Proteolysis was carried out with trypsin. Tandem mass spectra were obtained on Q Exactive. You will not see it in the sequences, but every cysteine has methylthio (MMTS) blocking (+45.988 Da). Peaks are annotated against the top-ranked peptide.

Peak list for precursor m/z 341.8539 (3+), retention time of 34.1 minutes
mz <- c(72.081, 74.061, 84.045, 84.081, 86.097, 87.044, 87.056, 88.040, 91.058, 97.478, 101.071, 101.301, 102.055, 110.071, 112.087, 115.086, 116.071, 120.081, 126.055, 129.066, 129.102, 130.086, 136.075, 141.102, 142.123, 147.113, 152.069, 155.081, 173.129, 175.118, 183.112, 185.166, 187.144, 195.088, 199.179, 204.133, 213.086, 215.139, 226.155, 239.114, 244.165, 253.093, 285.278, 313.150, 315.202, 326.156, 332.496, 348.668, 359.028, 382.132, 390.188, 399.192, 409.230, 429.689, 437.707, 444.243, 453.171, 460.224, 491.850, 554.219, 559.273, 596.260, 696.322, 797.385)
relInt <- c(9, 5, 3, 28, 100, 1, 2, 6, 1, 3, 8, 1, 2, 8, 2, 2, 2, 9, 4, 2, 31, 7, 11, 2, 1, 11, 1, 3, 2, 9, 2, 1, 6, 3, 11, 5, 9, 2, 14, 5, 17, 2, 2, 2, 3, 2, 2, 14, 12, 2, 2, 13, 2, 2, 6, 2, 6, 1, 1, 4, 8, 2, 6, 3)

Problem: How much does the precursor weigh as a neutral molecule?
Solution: In daltons, 1022.540, from (m/z − 1.00728) × 3.

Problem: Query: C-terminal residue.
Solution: Lysine, K.

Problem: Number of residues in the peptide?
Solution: Number of residues: 9.

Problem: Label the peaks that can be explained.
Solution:
147.113 y1 +K
74.061 y1 2+
244.165 y2 +P
315.202 y3 +A
444.243 y4 +E
559.273 y5 +D
696.322 y6 +H
348.668 y6 2+
797.385 y7 +T
399.192 y7 2+
129.102 y1-H2O
130.086 y1-NH3
226.155 y2-H2O
390.188 y7-H2O 2+
199.179 a2
187.144 LT-CO internal
215.139 LT internal
239.114 TH internal
253.093 HD internal
382.132 HDE internal
453.171 HDEA internal
84.045 imm(E-H2O)
84.081 imm(K-NH3)
86.097 imm(L/I)
88.040 imm(D)
102.055 imm(E)
110.071 imm(H)

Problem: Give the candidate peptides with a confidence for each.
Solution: LLTHDEAPK - 99%

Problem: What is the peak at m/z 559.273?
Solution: That's y5 at m/z 559.273, in other words the last 5 residues (DEAPK), charge 1+.

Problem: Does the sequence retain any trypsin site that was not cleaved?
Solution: There are none.